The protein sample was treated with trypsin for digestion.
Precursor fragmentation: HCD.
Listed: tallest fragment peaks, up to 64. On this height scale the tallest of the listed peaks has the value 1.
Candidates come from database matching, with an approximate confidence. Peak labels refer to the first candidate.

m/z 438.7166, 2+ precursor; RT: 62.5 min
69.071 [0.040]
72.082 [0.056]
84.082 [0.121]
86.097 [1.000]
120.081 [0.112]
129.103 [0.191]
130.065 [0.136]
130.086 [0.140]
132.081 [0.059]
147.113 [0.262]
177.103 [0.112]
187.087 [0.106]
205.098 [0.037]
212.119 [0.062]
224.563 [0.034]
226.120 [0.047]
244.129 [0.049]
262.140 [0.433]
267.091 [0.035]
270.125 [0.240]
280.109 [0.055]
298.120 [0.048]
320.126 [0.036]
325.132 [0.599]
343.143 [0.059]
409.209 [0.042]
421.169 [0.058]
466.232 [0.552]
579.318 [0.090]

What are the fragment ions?
K-NH3 immonium 84.082; L/I immonium 86.097; F immonium 120.081; y1-H2O 129.103; y1-NH3 130.086; y1 147.113; internal GF-CO 177.103; internal GF 205.098; y2-H2O 244.129; y2 262.140; a2 270.125; b2-H2O 280.109; b2 298.120; internal GFD 320.126; y3 409.209; y4 466.232; y5 579.318

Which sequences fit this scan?
[Gln->pyro-Glu]-QWIGFDK (prob. 99%)

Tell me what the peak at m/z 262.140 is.
Assignment for m/z 262.140: y2, i.e. the last 2 residues (DK), charge 1+.

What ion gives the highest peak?
That peak, m/z 86.097, is L/I immonium: the immonium ion of leucine or isoleucine.